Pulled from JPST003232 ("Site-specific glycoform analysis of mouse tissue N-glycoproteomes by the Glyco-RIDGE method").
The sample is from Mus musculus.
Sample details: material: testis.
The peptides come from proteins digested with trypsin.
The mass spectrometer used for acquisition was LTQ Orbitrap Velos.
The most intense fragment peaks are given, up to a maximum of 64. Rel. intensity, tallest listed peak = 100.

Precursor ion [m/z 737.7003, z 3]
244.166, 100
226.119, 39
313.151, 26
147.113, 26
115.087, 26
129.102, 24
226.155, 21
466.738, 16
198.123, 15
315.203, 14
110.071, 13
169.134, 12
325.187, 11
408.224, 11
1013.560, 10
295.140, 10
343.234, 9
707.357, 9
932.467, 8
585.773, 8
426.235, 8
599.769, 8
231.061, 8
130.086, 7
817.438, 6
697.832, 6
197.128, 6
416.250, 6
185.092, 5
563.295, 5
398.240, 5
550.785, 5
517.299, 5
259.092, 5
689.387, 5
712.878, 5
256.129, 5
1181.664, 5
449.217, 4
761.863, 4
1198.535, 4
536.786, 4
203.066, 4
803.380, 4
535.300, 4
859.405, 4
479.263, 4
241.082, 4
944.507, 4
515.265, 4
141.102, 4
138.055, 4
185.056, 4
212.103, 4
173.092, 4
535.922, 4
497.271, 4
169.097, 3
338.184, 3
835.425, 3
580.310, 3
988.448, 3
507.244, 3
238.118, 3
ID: PQSLHSGRS[Phospho]PAPVQTATTAPK
Assignment confidence: 90%
Competing matches: PQSLHS[Phospho]GRSPAPVQTATTAPK [5%]
Positional isomers that this scan does not fully resolve.
Calculated mass: 2210.0845 Da; Share of listed intensity explained: 78%; Bonds covered: 12 of 20; Protein's organism: Mus musculus; Measured neutral mass: 2210.079 Da; Cleavage: one end was not made by the enzyme; Stretches of unproven order: P1-Q2, S6-A11, P12-V13, T15-A16
Assigned peaks for the first candidate:
* 110.071 = imm H
* 129.102 = y(1)-H2O
* 130.086 = y(1)-NH3
* 141.102 = internal PA-CO
* 147.113 = y(1)
* 169.097 = internal PA
* 169.134 = internal PV-CO
* 173.092 = internal TA
* 197.128 = internal PV
* 198.123 = a(2)
* 226.119 = b(2)
* 226.155 = y(2)-H2O
* 244.166 = y(2)
* 295.140 = b(3)-H2O
* 313.151 = b(3)
* 315.203 = y(3)
* 325.187 = internal PVQ
* 338.184 = internal SLH
* 398.240 = y(4)-H2O
* 408.224 = b(4)-H2O
* 416.250 = y(4)
* 426.235 = b(4)
* 466.738 = b(9)-H3PO4^2
* 497.271 = internal PVQTA
* 515.265 = b(10)-H3PO4^2
* 517.299 = y(5)
* 535.300 = a(5)
* 550.785 = b(11)-H3PO4^2
* 563.295 = b(5)
* 599.769 = b(11)^2
* 689.387 = y(7)
* 697.832 = b(13)^2
* 712.878 = b(14)-H3PO4^2
* 761.863 = b(14)^2
* 803.380 = b(15)-H2O^2
* 817.438 = y(8)
* 932.467 = b(9)-H3PO4
* 944.507 = y(19)-H3PO4^2
* 1013.560 = y(10)
* 1198.535 = b(11)